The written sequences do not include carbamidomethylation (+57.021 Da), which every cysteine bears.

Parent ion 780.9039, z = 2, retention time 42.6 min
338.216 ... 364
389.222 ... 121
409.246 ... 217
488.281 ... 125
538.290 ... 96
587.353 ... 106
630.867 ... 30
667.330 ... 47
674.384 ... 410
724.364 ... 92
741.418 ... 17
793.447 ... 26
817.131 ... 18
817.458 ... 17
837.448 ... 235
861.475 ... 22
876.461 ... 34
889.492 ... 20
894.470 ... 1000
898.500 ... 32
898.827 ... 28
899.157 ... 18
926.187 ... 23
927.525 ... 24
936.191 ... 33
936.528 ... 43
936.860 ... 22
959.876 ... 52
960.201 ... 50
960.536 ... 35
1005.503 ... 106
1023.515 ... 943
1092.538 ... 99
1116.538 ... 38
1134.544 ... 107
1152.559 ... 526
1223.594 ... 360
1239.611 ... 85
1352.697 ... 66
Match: [Gln->pyro-Glu]-QLIAEEGYSVVDVR, 99%
Modified residues: cyclisation to pyroglutamate on the N-terminus
Elemental formula: C69H109N17O24
Precursor mass error: +6.5 ppm
Explained intensity: 76%
Cleavages seen: 8 of 13
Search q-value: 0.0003
Source protein: Rhodanese-like domain-containing protein 9, chloroplastic (STR9, O48529)
Protein positions: 59-72
Protein's organism: Arabidopsis thaliana
Observed mass: 1559.793 Da
Ion assignments: 409.246 (b4), 488.281 (y4), 538.290 (b5), 587.353 (y5), 667.330 (b6), 674.384 (y6), 837.448 (y7), 876.461 (y8-H2O), 894.470 (y8), 1005.503 (y9-H2O), 1023.515 (y9), 1134.544 (y10-H2O), 1152.559 (y10), 1223.594 (y11)

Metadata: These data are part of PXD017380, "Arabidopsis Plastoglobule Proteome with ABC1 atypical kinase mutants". The sample originates from Arabidopsis thaliana. Conditions of this sample: strain: Col-0; time: 2.5 weeks growth; medium: soil, 16 hour photoperiod. The peptides result from digestion with trypsin. MS used: Q Exactive.